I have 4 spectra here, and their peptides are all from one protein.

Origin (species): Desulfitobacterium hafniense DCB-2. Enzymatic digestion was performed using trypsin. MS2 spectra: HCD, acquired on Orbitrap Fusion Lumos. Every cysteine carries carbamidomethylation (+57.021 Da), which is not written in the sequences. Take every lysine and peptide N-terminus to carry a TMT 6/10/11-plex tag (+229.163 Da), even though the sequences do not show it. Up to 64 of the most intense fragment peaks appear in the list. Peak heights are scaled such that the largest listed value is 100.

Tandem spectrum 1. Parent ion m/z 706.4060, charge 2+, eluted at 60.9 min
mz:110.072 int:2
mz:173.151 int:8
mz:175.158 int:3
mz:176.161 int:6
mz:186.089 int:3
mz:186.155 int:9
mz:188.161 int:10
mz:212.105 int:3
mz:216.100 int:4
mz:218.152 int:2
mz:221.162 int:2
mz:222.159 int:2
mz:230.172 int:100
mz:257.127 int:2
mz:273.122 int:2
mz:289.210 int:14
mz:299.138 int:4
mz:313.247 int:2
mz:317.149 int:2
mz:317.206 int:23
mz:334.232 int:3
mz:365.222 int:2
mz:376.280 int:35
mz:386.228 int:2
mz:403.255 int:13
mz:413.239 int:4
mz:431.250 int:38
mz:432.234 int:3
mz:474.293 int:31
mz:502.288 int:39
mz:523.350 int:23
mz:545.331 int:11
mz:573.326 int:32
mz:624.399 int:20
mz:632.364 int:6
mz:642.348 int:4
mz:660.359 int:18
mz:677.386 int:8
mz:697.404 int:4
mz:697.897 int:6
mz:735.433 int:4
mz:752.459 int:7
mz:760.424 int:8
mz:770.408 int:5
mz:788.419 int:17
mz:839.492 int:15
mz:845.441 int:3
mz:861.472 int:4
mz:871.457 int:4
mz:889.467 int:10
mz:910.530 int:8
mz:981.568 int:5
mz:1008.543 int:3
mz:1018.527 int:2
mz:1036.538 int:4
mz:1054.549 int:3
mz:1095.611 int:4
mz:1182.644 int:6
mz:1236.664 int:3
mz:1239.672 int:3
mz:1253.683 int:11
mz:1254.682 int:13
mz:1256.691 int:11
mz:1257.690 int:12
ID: SNAASQTFK
How sure: very strong
Marked peaks:
mz:110.072 int:2 unknown
mz:173.151 int:8 unknown
mz:175.158 int:3 unknown
mz:176.161 int:6 unknown
mz:186.089 int:3 internal NA
mz:186.155 int:9 unknown
mz:188.161 int:10 unknown
mz:212.105 int:3 unknown
mz:216.100 int:4 internal SQ
mz:218.152 int:2 unknown
mz:221.162 int:2 unknown
mz:222.159 int:2 unknown
mz:230.172 int:100 intact tag
mz:257.127 int:2 internal NAA
mz:273.122 int:2 unknown
mz:289.210 int:14 a1
mz:299.138 int:4 internal SQT-H2O
mz:313.247 int:2 unknown
mz:317.149 int:2 internal SQT
mz:317.206 int:23 b1
mz:334.232 int:3 unknown
mz:365.222 int:2 unknown
mz:376.280 int:35 y1
mz:386.228 int:2 unknown
mz:403.255 int:13 a2
mz:413.239 int:4 b2-H2O
mz:431.250 int:38 b2
mz:432.234 int:3 unknown
mz:474.293 int:31 a3
mz:502.288 int:39 b3
mz:523.350 int:23 y2
mz:545.331 int:11 a4
mz:573.326 int:32 b4
mz:624.399 int:20 y3
mz:632.364 int:6 a5
mz:642.348 int:4 b5-H2O
mz:660.359 int:18 b5
mz:677.386 int:8 unknown
mz:697.404 int:4 parent-H2O++
mz:697.897 int:6 parent-NH3++
mz:735.433 int:4 y4-NH3
mz:752.459 int:7 y4
mz:760.424 int:8 a6
mz:770.408 int:5 b6-H2O
mz:788.419 int:17 b6
mz:839.492 int:15 y5
mz:845.441 int:3 unknown
mz:861.472 int:4 a7
mz:871.457 int:4 b7-H2O
mz:889.467 int:10 b7
mz:910.530 int:8 y6
mz:981.568 int:5 y7
mz:1008.543 int:3 a8
mz:1018.527 int:2 b8-H2O
mz:1036.538 int:4 b8
mz:1054.549 int:3 unknown
mz:1095.611 int:4 y8
mz:1182.644 int:6 unknown
mz:1236.664 int:3 unknown
mz:1239.672 int:3 unknown
mz:1253.683 int:11 unknown
mz:1254.682 int:13 unknown
mz:1256.691 int:11 unknown
mz:1257.690 int:12 unknown

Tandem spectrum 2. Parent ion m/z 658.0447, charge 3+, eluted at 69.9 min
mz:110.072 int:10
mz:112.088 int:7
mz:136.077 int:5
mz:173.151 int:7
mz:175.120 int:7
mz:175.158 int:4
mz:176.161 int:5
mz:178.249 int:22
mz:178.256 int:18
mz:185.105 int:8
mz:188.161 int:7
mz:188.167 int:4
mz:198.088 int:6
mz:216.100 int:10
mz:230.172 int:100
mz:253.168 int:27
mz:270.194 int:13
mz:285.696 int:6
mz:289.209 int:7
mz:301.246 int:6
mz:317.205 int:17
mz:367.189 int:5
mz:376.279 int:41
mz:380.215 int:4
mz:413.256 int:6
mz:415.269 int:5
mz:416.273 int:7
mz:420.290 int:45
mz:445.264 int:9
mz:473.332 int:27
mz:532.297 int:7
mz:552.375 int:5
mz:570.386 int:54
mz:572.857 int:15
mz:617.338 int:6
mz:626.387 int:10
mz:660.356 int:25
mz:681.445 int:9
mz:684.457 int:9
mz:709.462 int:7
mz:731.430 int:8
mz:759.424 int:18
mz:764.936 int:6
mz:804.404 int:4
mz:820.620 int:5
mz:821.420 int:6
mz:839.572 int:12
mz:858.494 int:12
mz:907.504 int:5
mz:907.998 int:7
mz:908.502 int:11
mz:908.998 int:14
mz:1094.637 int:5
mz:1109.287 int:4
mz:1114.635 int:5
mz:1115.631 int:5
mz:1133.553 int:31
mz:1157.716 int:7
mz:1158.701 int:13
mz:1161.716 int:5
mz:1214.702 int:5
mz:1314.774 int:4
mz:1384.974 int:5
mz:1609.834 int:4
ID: SQSQVVCDIRPPK
How sure: very strong
Marked peaks:
mz:110.072 int:10 unknown
mz:112.088 int:7 R-NH3 immonium
mz:136.077 int:5 unknown
mz:173.151 int:7 unknown
mz:175.120 int:7 unknown
mz:175.158 int:4 unknown
mz:176.161 int:5 unknown
mz:178.249 int:22 unknown
mz:178.256 int:18 unknown
mz:185.105 int:8 unknown
mz:188.161 int:7 unknown
mz:188.167 int:4 unknown
mz:198.088 int:6 internal QS-H2O
mz:216.100 int:10 internal QS
mz:230.172 int:100 intact tag
mz:253.168 int:27 unknown
mz:270.194 int:13 internal IR
mz:285.696 int:6 y3++
mz:289.209 int:7 a1
mz:301.246 int:6 unknown
mz:317.205 int:17 b1
mz:367.189 int:5 unknown
mz:376.279 int:41 y1
mz:380.215 int:4 unknown
mz:413.256 int:6 unknown
mz:415.269 int:5 unknown
mz:416.273 int:7 unknown
mz:420.290 int:45 y5++
mz:445.264 int:9 b2
mz:473.332 int:27 y2
mz:532.297 int:7 b3
mz:552.375 int:5 y3-H2O
mz:570.386 int:54 y3
mz:572.857 int:15 unknown
mz:617.338 int:6 unknown
mz:626.387 int:10 unknown
mz:660.356 int:25 b4
mz:681.445 int:9 unknown
mz:684.457 int:9 unknown
mz:709.462 int:7 y4-NH3
mz:731.430 int:8 a5
mz:759.424 int:18 b5
mz:764.936 int:6 unknown
mz:804.404 int:4 unknown
mz:820.620 int:5 unknown
mz:821.420 int:6 unknown
mz:839.572 int:12 y5
mz:858.494 int:12 b6
mz:907.504 int:5 unknown
mz:907.998 int:7 unknown
mz:908.502 int:11 unknown
mz:908.998 int:14 unknown
mz:1094.637 int:5 unknown
mz:1109.287 int:4 unknown
mz:1114.635 int:5 y7
mz:1115.631 int:5 y7 isotope
mz:1133.553 int:31 b8
mz:1157.716 int:7 unknown
mz:1158.701 int:13 unknown
mz:1161.716 int:5 unknown
mz:1214.702 int:5 unknown
mz:1314.774 int:4 unknown
mz:1384.974 int:5 unknown
mz:1609.834 int:4 unknown

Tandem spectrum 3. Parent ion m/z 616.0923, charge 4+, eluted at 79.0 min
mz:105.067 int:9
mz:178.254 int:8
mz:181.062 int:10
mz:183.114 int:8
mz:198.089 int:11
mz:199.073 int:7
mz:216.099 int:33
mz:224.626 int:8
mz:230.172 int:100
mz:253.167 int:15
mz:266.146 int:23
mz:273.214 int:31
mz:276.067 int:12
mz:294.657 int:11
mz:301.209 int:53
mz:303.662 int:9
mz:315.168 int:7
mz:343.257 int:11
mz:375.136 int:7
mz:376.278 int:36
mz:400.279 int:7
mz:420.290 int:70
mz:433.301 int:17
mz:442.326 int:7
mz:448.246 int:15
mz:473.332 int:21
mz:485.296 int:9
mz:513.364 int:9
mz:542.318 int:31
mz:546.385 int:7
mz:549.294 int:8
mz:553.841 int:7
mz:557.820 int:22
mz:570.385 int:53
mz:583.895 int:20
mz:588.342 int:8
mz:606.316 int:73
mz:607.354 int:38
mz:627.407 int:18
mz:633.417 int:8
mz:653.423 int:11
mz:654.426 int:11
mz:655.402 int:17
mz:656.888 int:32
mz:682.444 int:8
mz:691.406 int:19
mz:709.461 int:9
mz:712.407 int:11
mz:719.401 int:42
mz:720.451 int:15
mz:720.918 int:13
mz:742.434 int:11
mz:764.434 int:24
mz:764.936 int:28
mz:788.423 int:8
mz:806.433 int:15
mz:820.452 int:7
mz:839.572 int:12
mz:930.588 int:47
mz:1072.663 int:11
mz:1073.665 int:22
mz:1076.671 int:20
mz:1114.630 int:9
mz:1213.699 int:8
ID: AM[Oxidation]TGLSQSQVVCDIRPPK
How sure: very strong
Marked peaks:
mz:105.067 int:9 unknown
mz:178.254 int:8 unknown
mz:181.062 int:10 unknown
mz:183.114 int:8 unknown
mz:198.089 int:11 internal SQ-H2O
mz:199.073 int:7 unknown
mz:216.099 int:33 internal SQ
mz:224.626 int:8 unknown
mz:230.172 int:100 intact tag
mz:253.167 int:15 unknown
mz:266.146 int:23 unknown
mz:273.214 int:31 a1
mz:276.067 int:12 internal CD
mz:294.657 int:11 unknown
mz:301.209 int:53 b1
mz:303.662 int:9 unknown
mz:315.168 int:7 internal SQV
mz:343.257 int:11 unknown
mz:375.136 int:7 internal VCD
mz:376.278 int:36 y1
mz:400.279 int:7 unknown
mz:420.290 int:70 y5++
mz:433.301 int:17 unknown
mz:442.326 int:7 unknown
mz:448.246 int:15 b2
mz:473.332 int:21 y2
mz:485.296 int:9 b3-CH4SO
mz:513.364 int:9 unknown
mz:542.318 int:31 b4-CH4SO
mz:546.385 int:7 unknown
mz:549.294 int:8 b3
mz:553.841 int:7 unknown
mz:557.820 int:22 y7++
mz:570.385 int:53 y3
mz:583.895 int:20 unknown
mz:588.342 int:8 unknown
mz:606.316 int:73 b4
mz:607.354 int:38 y8++
mz:627.407 int:18 unknown
mz:633.417 int:8 unknown
mz:653.423 int:11 unknown
mz:654.426 int:11 unknown
mz:655.402 int:17 b5-CH4SO
mz:656.888 int:32 y9++
mz:682.444 int:8 unknown
mz:691.406 int:19 a5
mz:709.461 int:9 y4-NH3
mz:712.407 int:11 y10-NH3++
mz:719.401 int:42 b5
mz:720.451 int:15 unknown
mz:720.918 int:13 y10++
mz:742.434 int:11 b6-CH4SO
mz:764.434 int:24 y11++
mz:764.936 int:28 y11++ isotope
mz:788.423 int:8 b6-H2O
mz:806.433 int:15 b6
mz:820.452 int:7 unknown
mz:839.572 int:12 y5
mz:930.588 int:47 unknown
mz:1072.663 int:11 unknown
mz:1073.665 int:22 unknown
mz:1076.671 int:20 unknown
mz:1114.630 int:9 y7
mz:1213.699 int:8 y8

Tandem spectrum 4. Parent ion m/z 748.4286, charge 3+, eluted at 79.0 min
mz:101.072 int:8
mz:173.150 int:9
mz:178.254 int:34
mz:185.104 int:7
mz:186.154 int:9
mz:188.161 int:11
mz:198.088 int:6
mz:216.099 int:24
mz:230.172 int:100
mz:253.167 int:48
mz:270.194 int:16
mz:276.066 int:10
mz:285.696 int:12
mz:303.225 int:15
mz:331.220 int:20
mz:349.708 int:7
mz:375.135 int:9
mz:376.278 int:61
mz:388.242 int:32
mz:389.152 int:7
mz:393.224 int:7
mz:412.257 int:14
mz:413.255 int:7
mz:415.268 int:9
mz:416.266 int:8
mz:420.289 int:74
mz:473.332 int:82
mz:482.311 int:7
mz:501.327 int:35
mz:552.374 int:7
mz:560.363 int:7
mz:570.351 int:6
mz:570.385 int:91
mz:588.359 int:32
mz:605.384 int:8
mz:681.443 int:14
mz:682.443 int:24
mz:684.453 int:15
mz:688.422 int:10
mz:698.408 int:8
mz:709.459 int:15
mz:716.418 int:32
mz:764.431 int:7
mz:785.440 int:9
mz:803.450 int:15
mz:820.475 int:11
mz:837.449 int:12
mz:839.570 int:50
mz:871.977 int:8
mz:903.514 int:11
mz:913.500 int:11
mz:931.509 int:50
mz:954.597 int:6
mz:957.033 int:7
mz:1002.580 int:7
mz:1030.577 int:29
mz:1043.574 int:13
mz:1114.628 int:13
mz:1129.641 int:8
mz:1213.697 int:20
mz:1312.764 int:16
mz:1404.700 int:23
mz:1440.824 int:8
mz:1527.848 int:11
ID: TGLSQSQVVCDIRPPK
How sure: very strong
Marked peaks:
mz:101.072 int:8 Q immonium
mz:173.150 int:9 unknown
mz:178.254 int:34 unknown
mz:185.104 int:7 unknown
mz:186.154 int:9 unknown
mz:188.161 int:11 unknown
mz:198.088 int:6 internal SQ-H2O
mz:216.099 int:24 internal SQ
mz:230.172 int:100 intact tag
mz:253.167 int:48 unknown
mz:270.194 int:16 internal IR
mz:276.066 int:10 internal CD
mz:285.696 int:12 y3++
mz:303.225 int:15 a1
mz:331.220 int:20 b1
mz:349.708 int:7 unknown
mz:375.135 int:9 internal VCD
mz:376.278 int:61 y1
mz:388.242 int:32 b2
mz:389.152 int:7 internal CDI
mz:393.224 int:7 unknown
mz:412.257 int:14 unknown
mz:413.255 int:7 unknown
mz:415.268 int:9 unknown
mz:416.266 int:8 unknown
mz:420.289 int:74 y5++
mz:473.332 int:82 y2
mz:482.311 int:7 unknown
mz:501.327 int:35 b3
mz:552.374 int:7 y3-H2O
mz:560.363 int:7 a4
mz:570.351 int:6 b4-H2O
mz:570.385 int:91 y3
mz:588.359 int:32 b4
mz:605.384 int:8 unknown
mz:681.443 int:14 unknown
mz:682.443 int:24 unknown
mz:684.453 int:15 unknown
mz:688.422 int:10 a5
mz:698.408 int:8 b5-H2O
mz:709.459 int:15 y4-NH3
mz:716.418 int:32 b5
mz:764.431 int:7 y11++
mz:785.440 int:9 b6-H2O
mz:803.450 int:15 b6
mz:820.475 int:11 unknown
mz:837.449 int:12 b13++
mz:839.570 int:50 y5
mz:871.977 int:8 y13++
mz:903.514 int:11 a7
mz:913.500 int:11 b7-H2O
mz:931.509 int:50 b7
mz:954.597 int:6 y6
mz:957.033 int:7 y15++
mz:1002.580 int:7 a8
mz:1030.577 int:29 b8
mz:1043.574 int:13 unknown
mz:1114.628 int:13 y7
mz:1129.641 int:8 b9
mz:1213.697 int:20 y8
mz:1312.764 int:16 y9
mz:1404.700 int:23 b11
mz:1440.824 int:8 y10
mz:1527.848 int:11 y11

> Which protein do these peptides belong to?
CheC domain protein (Dhaf_2263, B8FST3).

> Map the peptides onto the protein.
SNAASQTFK (11-19), AMTGLSQSQVVCDIRPPK (101-118), TGLSQSQVVCDIRPPK (103-118), SQSQVVCDIRPPK (106-118).

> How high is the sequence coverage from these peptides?
18% (27 of 152 residues).